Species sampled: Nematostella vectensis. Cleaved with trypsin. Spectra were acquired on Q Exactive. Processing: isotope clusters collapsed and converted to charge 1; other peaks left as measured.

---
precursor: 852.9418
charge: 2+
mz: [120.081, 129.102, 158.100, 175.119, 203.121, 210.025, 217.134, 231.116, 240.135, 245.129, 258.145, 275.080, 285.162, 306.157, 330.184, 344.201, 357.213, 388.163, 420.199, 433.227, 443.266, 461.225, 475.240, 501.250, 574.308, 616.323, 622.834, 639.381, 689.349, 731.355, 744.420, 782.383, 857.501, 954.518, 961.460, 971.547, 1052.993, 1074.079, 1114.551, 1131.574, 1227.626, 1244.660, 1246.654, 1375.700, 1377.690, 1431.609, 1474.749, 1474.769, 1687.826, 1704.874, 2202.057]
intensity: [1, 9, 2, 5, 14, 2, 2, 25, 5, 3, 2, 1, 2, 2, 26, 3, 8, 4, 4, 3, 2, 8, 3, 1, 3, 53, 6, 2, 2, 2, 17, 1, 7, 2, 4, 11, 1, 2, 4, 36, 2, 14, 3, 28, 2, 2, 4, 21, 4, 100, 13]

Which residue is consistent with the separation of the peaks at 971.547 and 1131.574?
The observed gap, 160.027, agrees with the residue mass of cysteine (C) with carbamidomethylation, 160.031.

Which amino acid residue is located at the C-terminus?
R, arginine.

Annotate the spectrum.
* 175.12 = y1
* 306.16 = y2
* 420.20 = y3
* 616.32 = y5
* 744.42 = y6
* 857.50 = y7
* 971.55 = y8
* 1131.57 = y9
* 1244.66 = y10
* 622.83 = y10²⁺
* 1375.70 = y11
* 1474.77 = y12
* 231.12 = b2
* 330.18 = b3
* 461.23 = b4
* 574.31 = b5
* 961.46 = b8
* 954.52 = y8-NH3
* 1114.55 = y9-NH3
* 1227.63 = y10-NH3
* 203.12 = a2
* 433.23 = a4
* 1704.87 = precursor
* 275.08 = internal C[+57.0215]N
* 344.20 = internal VML
* 388.16 = internal LC[+57.0215]N
* 443.27 = internal VVML
* 501.25 = internal LC[+57.0215]NL

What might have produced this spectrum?
MVVMLC[+57.0215]NLKPVNMR, 99%

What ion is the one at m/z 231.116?
Identity of m/z 231.116: b2 - the first 2 residues (MV), charge 1+.

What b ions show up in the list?
b2, b3, b4, b5 and b8.